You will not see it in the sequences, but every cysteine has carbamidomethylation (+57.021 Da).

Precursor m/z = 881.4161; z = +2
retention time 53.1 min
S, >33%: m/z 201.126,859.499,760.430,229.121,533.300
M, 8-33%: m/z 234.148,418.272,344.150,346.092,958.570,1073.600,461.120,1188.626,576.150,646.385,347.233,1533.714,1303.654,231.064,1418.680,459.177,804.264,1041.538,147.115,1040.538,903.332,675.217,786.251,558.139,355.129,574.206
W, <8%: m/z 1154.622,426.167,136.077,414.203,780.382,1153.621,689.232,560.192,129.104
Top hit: DLDDDDDVVNIDALSK (99%)
Formula: C72H116N18O33; Calculated mass: 1760.7952 Da; Precursor mass error: +12.7 ppm; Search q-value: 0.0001; Source protein: DNA-directed RNA polymerase subunit beta (rpoB, A0AAW9JRT0); Residues: 1155-1170; Measured neutral mass: 1760.818 Da; Stretches of unproven order: D1-L2
Ions assigned: y1+ (147.115) | y2+ (234.148) | y3+ (347.233) | y4+ (418.272) | y5+ (533.300) | y6+ (646.385) | y7+ (760.430) | y8+ (859.499) | y9+ (958.570) | y10+ (1073.600) | y11+ (1188.626) | y12+ (1303.654) | y13+ (1418.680) | y14+ (1533.714) | b2+ (229.121) | b3+ (344.150) | b4+ (459.177) | b5+ (574.206) | b6+ (689.232) | b7+ (804.264) | b8+ (903.332) | y1-H2O+ (129.104) | b7-H2O+ (786.251) | a2+ (201.126) | internal-DD (231.064) | internal-DDD (346.092) | internal-NIDA (414.203) | internal-DDDD (461.120)

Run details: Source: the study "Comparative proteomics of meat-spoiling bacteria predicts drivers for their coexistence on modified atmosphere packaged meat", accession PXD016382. Sample conditions: material: bacterial cells; medium: meat simulation medium; time: exponential growth phase. The sample was digested using trypsin. Fragmentation was carried out by HCD, with Q Exactive HF-X as the instrument.